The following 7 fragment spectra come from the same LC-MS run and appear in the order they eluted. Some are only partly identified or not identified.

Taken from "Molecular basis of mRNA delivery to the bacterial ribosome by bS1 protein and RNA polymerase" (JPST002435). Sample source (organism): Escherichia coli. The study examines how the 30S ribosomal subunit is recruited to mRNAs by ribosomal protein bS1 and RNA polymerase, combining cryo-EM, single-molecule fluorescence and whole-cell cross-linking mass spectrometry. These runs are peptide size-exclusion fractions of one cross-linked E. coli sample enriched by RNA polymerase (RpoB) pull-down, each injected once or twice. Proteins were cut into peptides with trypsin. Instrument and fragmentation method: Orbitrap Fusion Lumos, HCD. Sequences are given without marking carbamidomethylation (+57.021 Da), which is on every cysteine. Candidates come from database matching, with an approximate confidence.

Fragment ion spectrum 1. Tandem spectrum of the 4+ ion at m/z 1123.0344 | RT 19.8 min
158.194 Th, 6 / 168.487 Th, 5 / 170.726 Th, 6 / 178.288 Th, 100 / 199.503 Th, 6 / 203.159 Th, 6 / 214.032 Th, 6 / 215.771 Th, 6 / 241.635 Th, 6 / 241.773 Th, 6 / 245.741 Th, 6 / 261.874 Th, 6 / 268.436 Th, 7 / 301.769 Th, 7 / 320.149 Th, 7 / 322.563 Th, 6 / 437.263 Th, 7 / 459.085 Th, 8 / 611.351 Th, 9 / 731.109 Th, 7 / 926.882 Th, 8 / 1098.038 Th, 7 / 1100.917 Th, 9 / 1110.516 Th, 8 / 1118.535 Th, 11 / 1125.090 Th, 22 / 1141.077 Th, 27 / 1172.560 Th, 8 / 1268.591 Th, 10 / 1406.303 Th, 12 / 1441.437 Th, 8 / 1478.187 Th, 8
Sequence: no confident match
Neutral mass: 4488.108 Da

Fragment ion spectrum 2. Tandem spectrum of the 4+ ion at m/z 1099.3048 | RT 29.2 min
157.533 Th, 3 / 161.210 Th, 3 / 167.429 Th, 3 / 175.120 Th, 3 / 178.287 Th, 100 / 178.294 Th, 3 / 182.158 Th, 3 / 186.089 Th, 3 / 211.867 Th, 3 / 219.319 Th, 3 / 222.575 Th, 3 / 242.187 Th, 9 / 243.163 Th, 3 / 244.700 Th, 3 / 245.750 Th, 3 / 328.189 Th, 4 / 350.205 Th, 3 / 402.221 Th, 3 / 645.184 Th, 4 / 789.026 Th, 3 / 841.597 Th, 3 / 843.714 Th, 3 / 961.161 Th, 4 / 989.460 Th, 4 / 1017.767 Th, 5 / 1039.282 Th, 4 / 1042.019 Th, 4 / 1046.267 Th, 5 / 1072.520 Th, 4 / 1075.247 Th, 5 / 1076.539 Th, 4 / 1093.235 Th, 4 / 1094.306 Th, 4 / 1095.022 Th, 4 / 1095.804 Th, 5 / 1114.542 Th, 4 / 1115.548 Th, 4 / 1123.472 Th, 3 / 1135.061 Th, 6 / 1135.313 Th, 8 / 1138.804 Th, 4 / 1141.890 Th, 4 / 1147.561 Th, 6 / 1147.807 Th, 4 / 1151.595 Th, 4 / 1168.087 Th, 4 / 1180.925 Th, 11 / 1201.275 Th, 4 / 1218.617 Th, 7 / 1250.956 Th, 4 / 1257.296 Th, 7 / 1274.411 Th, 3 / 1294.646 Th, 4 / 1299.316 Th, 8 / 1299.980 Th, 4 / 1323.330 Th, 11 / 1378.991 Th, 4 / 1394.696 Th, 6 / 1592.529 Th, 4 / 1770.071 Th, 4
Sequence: unassigned
Neutral mass: 4393.190 Da

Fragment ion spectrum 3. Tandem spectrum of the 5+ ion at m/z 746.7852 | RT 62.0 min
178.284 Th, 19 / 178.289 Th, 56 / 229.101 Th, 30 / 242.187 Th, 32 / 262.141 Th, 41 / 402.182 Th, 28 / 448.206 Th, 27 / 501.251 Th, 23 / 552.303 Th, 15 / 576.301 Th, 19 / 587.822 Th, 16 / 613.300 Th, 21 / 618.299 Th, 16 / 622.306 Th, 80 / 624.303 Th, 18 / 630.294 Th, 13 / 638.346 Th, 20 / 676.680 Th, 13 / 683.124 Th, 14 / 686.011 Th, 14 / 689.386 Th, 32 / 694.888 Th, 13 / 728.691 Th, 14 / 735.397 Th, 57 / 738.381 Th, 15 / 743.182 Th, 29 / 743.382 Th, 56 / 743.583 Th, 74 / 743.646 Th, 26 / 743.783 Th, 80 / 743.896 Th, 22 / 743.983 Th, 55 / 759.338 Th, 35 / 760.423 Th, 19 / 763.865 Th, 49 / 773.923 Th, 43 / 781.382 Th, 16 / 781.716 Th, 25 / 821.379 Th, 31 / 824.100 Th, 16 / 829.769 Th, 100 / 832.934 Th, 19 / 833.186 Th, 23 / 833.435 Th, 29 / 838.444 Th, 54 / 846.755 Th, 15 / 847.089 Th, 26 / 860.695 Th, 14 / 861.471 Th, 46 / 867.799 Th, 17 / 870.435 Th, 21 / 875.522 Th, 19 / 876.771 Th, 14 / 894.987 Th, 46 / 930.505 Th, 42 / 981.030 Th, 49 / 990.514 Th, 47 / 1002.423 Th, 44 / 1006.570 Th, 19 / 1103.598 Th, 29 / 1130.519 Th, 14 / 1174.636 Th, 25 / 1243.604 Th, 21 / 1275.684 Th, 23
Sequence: unknown
Neutral mass: 3728.890 Da

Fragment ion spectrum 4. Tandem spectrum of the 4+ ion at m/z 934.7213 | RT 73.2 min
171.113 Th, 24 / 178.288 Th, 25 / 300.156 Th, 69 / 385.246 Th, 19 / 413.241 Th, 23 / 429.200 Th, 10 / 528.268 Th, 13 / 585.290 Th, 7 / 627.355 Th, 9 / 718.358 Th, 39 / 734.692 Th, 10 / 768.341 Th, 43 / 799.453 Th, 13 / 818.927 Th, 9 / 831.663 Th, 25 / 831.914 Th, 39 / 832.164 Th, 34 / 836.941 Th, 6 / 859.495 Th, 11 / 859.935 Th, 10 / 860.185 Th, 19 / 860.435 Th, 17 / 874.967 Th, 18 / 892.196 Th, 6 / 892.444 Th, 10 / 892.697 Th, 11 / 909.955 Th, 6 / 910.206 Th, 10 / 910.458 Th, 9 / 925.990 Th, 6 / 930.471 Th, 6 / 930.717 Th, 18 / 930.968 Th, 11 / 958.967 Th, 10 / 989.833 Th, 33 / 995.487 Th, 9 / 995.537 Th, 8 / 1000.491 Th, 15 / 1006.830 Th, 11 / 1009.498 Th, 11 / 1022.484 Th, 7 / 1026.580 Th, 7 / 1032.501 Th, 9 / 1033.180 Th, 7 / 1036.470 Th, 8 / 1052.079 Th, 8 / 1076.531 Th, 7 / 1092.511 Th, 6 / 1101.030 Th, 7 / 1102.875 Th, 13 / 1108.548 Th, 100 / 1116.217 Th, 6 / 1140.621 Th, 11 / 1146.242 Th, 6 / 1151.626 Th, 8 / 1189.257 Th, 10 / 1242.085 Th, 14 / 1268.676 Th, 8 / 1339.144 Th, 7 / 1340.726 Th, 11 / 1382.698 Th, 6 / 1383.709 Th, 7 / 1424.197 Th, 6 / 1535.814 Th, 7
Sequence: VAEIPELHAVSEFIHFACTSEDINNLSHALMLK (confidence 90%)
PTMs: only the fixed ones | Elemental formula: C166H259N43O51S2 | Precursor error: +3.3 ppm | Intensity explained: 54% | Neutral mass: 3734.856 Da
Fragment annotation: 171.113 (b(2)); 300.156 (b(3)); 385.246 (a(4)); 413.241 (b(4)); 627.355 (y(11)^2); 799.453 (y(7)); 836.941 (b(15)^2); 859.935 (y(30)^4); 860.185 (y(30)^4+i); 860.435 (y(30)^4+2i); 892.196 (y(31)^4); 892.444 (y(31)^4+i); 892.697 (y(31)^4+2i); 909.955 (y(32)^4); 910.206 (y(32)^4+i); 910.458 (y(32)^4+2i); 930.471 (precursor-NH3^4); 930.717 (precursor-NH3^4+i); 930.968 (precursor-NH3^4+2i); 958.967 (y(17)^2); 995.487 (y(26)^3); 1026.580 (y(9)); 1032.501 (y(18)^2); 1033.180 (y(27)^3); 1076.531 (b(19)^2); 1092.511 (y(19)-NH3^2); 1101.030 (y(19)^2); 1108.548 (y(29)^3); 1140.621 (y(10)); 1146.242 (y(30)^3); 1189.257 (y(31)^3); 1242.085 (b(22)^2); 1339.144 (y(23)^2); 1424.197 (y(25)^2); 1535.814 (b(14))

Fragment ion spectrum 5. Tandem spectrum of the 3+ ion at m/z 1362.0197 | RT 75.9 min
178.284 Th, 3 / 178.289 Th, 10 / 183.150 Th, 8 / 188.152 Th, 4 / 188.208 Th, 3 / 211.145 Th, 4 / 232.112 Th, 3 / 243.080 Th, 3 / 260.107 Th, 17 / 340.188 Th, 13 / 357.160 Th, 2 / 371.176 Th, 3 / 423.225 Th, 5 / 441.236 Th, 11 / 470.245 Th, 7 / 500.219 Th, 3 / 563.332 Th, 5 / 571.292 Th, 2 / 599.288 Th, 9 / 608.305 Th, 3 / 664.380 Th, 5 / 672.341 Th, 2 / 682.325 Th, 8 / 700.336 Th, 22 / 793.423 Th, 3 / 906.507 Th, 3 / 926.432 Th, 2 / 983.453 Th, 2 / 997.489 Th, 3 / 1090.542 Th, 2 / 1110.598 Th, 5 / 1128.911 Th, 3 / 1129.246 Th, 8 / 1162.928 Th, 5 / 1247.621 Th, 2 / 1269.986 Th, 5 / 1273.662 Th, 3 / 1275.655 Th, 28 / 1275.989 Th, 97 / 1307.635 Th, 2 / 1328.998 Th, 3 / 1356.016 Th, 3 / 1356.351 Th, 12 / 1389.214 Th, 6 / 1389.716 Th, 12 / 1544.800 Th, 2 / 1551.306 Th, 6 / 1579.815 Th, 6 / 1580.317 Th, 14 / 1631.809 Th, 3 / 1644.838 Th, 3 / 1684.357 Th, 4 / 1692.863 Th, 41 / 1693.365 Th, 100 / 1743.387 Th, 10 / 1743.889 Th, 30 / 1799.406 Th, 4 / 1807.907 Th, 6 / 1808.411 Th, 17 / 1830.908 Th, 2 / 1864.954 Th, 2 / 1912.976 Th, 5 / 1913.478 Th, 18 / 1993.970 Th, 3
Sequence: no reliable match
Neutral mass: 4083.037 Da

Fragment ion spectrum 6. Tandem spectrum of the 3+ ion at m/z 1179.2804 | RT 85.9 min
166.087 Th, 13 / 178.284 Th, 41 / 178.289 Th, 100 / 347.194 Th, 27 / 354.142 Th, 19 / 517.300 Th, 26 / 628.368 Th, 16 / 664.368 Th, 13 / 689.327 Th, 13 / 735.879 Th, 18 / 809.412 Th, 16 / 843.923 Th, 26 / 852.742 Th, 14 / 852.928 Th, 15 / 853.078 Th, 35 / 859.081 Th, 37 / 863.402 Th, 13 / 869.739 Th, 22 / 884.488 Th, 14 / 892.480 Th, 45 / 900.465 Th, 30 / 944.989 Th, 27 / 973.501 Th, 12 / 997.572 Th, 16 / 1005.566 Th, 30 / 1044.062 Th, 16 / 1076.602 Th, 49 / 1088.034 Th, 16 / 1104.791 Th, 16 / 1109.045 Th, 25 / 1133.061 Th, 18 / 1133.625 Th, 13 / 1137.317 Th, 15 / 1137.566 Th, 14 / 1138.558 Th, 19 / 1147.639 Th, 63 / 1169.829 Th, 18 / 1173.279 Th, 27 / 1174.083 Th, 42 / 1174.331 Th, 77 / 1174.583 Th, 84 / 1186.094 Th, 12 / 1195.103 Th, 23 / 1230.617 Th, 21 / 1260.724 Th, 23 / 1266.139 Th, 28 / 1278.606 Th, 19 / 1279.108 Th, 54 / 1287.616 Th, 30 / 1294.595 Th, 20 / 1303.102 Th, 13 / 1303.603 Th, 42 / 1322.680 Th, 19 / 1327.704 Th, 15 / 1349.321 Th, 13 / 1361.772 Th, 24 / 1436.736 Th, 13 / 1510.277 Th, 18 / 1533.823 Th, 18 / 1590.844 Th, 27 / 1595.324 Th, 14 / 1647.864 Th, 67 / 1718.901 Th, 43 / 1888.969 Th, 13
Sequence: unidentified
Neutral mass: 3534.819 Da

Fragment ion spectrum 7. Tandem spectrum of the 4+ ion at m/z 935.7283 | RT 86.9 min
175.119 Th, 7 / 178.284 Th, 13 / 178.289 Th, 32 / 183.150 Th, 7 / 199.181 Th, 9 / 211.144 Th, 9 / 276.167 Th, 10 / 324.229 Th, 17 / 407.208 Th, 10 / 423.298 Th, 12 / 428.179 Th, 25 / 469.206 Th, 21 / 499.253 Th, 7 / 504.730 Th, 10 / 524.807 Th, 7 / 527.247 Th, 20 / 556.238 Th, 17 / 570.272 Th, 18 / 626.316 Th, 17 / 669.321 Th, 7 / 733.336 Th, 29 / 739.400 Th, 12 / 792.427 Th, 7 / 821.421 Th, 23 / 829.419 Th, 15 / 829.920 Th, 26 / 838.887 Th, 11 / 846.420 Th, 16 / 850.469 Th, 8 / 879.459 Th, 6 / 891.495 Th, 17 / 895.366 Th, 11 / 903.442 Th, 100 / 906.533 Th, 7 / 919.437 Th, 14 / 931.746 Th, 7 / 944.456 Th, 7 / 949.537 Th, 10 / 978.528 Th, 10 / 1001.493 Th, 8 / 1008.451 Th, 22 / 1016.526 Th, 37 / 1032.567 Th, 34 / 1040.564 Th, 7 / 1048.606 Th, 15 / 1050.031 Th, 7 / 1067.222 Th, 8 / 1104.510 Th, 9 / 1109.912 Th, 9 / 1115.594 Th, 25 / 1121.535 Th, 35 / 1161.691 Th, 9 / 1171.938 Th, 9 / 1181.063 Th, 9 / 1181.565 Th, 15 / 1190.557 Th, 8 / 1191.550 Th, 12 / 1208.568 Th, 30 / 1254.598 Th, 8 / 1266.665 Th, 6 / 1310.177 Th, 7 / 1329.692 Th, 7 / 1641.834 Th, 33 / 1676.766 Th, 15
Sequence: ALM(+15.99)M(+15.99)STNNILSPANGEPIIVPSQDVVLGLYYMTR (confidence 90%)
PTMs: oxidation on M3 and oxidation on M4 | Elemental formula: C164H267N41O52S3 | Precursor error: +4.5 ppm | Intensity explained: 64% | Neutral mass: 3738.884 Da
Fragment annotation: 175.119 (y(1)); 183.150 (int PI-CO); 211.144 (int PI); 276.167 (y(2)); 324.229 (int PII); 407.208 (y(3)); 423.298 (int PIIV); 428.179 (int PSQD); 469.206 (int PANGE); 527.247 (int PSQDV); 570.272 (y(4)); 626.316 (int PSQDVV); 733.336 (y(5)); 821.421 (y(14)^2); 846.420 (y(6)); 895.366 (b(8)); 903.442 (y(7)); 944.456 (b(9)-CH4SO); 1008.451 (b(9)); 1016.526 (y(8)); 1032.567 (y(18)^2); 1104.510 (b(10)-NH3); 1115.594 (y(9)); 1121.535 (b(10)); 1190.557 (b(11)-H2O); 1191.550 (b(11)-NH3); 1208.568 (b(11)); 1266.665 (y(23)^2); 1310.177 (y(24)^2); 1329.692 (y(11)); 1641.834 (y(14)); 1676.766 (b(16))